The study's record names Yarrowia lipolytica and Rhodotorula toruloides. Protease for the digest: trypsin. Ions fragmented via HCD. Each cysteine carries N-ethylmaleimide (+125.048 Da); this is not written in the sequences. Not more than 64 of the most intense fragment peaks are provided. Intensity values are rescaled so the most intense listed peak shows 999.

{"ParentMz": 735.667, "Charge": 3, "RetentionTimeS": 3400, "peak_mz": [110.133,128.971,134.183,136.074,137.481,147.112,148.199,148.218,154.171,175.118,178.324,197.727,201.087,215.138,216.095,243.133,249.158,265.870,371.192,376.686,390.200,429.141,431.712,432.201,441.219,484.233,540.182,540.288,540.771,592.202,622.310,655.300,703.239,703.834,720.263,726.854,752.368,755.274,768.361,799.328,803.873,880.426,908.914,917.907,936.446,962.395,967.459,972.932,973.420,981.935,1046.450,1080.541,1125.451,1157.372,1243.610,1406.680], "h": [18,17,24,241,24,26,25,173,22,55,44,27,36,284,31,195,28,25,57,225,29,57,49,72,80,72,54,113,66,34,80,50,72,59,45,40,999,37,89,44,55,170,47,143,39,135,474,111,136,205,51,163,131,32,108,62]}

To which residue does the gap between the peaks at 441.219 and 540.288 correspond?
The spacing comes out at 99.069. That corresponds to valine (V), residue mass 99.068.

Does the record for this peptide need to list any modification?
No modifications to list.

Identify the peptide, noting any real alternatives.
LEQCAEYYLSQPDVHER, 99%

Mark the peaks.
imm(Y) 136.074
y1 175.118
int(AE) 201.087
a2 215.138
int(SQ) 216.095
b2 243.133
b3 371.192
y6^2 376.686
int(CAE) 429.141
y7-H2O^2 431.712
y7-NH3^2 432.201
y3 441.219
y8^2 484.233
y4 540.288
y9^2 540.771
int(CAEY) 592.202
y10^2 622.310
y11^2 703.834
y6 752.368
y12^2 768.361
b6 799.328
y13^2 803.873
y7 880.426
y14-H2O^2 908.914
y14^2 917.907
b7 962.395
y8 967.459
y15-H2O^2 972.932
y15-NH3^2 973.420
y15^2 981.935
y16^2 1046.450
y9 1080.541
b8 1125.451
y10 1243.610
y11 1406.680

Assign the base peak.
The peak at m/z 752.368 is assigned to y6, which represents the last 6 residues (PDVHER), charge 1+.

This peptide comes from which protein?
BY PROTMAP: gi|472582302|gb|EMS19994.1| DNA replication complex GINS protein SLD5 [Rhodosporidium toruloides NP11] gi|647400207|emb|CDR45492.1| RHTO0S11e00782g1_1 [Rhodosporidium toruloides] (FGENESH: predicted gene_3.26, A0A0K3C7L8, Rhodotorula toruloides), residues 190 to 206.

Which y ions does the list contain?
y1, y3, y4, y6, y7, y8, y9, y10, y11, y12, y13, y14, y15 and y16.